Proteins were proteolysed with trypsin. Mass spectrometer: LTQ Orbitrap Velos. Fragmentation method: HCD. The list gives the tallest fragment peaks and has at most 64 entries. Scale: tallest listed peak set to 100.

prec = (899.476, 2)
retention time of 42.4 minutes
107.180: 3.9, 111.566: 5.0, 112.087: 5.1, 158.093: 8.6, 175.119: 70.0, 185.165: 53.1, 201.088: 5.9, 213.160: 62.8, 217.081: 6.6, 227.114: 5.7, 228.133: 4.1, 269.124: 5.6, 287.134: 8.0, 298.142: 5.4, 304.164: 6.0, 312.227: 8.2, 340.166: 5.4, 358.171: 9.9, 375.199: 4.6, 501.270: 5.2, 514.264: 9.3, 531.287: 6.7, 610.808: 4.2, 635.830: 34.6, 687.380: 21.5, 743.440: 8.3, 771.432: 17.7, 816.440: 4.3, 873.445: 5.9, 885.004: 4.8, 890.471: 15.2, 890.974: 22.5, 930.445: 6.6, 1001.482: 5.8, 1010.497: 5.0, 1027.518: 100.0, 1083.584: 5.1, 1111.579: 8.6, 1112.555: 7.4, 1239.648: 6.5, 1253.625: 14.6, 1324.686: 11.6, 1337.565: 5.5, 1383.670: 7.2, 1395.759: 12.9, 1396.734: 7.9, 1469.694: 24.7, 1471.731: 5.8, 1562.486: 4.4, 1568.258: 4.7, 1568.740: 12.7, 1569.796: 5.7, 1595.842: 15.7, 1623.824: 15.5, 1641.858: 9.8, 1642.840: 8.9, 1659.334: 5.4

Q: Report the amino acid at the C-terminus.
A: Arginine (R).

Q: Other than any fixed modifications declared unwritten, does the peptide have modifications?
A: None to report.

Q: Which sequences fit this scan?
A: {"VLVSESRPGGEGVGVAER": "confident"}

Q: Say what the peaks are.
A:
  112.087 imm R-NH3
  158.093 y1-NH3
  175.119 y1
  185.165 a2
  201.088 internal AE
  213.160 b2
  217.081 internal SE
  228.133 internal GVA
  287.134 y2-NH3
  304.164 y2
  312.227 b3
  358.171 y3-NH3
  375.199 y3
  514.264 y11(2+)
  531.287 y5
  635.830 y13(2+)
  687.380 y7
  743.440 a7
  771.432 b7
  873.445 y9
  890.471 precursor-H2O(2+)
  890.974 precursor-NH3(2+)
  1010.497 y11-NH3
  1027.518 y11
  1083.584 a11
  1111.579 b11
  1253.625 y13-NH3
  1324.686 b14
  1469.694 y15-NH3
  1568.740 y16-NH3
  1595.842 a17
  1623.824 b17

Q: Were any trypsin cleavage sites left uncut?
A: There are none.